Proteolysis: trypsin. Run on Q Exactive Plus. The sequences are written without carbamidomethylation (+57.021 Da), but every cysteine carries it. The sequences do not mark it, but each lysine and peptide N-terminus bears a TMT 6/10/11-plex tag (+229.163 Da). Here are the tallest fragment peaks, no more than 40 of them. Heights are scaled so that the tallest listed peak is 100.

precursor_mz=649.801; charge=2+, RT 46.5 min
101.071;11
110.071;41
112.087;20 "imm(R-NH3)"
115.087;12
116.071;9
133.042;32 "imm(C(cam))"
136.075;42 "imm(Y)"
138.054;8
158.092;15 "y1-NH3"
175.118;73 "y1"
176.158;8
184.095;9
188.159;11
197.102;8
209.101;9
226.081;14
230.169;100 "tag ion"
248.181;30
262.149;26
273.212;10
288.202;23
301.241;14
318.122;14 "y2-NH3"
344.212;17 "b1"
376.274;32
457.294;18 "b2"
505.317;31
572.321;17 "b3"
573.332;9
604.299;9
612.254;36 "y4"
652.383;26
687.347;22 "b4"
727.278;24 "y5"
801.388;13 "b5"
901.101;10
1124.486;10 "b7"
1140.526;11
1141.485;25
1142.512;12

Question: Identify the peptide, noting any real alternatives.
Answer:
#1 NLDDNYCR	99%

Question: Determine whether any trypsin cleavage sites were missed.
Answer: None.